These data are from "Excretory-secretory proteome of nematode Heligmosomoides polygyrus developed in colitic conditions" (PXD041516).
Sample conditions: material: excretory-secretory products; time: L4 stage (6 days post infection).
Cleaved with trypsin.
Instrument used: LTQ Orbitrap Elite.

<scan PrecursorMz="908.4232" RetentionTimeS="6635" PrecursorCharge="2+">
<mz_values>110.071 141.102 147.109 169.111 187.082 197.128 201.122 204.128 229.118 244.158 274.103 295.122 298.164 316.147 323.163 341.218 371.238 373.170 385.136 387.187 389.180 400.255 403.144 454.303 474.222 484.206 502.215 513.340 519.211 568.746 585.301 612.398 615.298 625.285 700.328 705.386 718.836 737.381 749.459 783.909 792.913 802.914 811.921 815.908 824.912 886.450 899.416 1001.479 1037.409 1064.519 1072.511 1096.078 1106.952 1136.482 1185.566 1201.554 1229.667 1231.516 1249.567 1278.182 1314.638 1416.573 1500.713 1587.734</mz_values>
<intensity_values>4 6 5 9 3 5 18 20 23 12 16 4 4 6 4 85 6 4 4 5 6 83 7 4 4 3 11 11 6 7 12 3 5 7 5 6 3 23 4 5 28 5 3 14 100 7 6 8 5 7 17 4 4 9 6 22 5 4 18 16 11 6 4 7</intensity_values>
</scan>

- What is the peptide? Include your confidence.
  VESGEIEADWDMLPPK, probability 99%

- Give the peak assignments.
  a2 at 201.122, b2 at 229.118, int(ESG) at 274.103, b3 at 316.147, y3 at 341.218, b4 at 373.170, int(SGEI) at 387.187, int(ESGE) at 403.144, y4 at 454.303, a5 at 474.222, b5-H2O at 484.206, b5 at 502.215, b6 at 615.298, y7 at 886.450, precursor-H2O^2 at 899.416, y8 at 1001.479, y9 at 1072.511, y10 at 1201.554, b11 at 1231.516, y11 at 1314.638, y13 at 1500.713, y14 at 1587.734

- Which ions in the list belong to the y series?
  y3, y4, y7, y8, y9, y10, y11, y13 and y14.